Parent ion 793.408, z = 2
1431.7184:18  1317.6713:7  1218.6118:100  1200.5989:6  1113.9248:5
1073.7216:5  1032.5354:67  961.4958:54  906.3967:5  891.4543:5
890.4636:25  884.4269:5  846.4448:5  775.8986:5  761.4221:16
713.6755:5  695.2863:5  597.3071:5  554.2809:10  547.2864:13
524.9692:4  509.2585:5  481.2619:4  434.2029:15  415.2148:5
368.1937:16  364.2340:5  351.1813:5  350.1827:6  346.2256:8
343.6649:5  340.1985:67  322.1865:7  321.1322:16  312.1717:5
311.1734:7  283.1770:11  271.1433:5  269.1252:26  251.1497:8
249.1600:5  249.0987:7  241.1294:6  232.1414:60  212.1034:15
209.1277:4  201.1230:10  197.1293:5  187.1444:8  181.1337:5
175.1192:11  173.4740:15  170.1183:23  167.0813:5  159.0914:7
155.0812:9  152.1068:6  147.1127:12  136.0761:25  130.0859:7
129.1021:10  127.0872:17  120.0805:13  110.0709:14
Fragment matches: 175.1192 y1+ +R; 232.1414 y2+ +G; 434.2029 y4+ +SD; 547.2864 y5+ +I; 761.4221 y6+ +K(+86.04); 890.4636 y7+ +E; 961.4958 y8+ +A; 1032.5354 y9+ +A; 1218.6118 y10+ +W; 1317.6713 y11+ +V; 1431.7184 y13+ +GG; 155.0812 b2+ +GP; 212.1034 b3+ +G; 269.1252 b4+ +G; 368.1937 b5+ +V; 554.2809 b6+ +W; 1200.5989 y10-H2O+; 350.1827 b5-H2O+; 127.0872 a2+; 241.1294 a4+; 340.1985 a5+; 201.1230 internal-IS; 311.1734 internal-PGGV; 159.0914 immonium W
Possible peptides:
#1 GPGGVWAAEK(+86.04)ISDGR, 90%
Calculated mass: 1584.7896 Da
Intensity explained: 66%
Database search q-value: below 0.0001

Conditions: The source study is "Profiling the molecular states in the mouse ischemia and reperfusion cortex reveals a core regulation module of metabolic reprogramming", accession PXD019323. The material is from Mus musculus. Digestion of the proteins employed trypsin. MS2 spectra: HCD, acquired on Q Exactive Plus.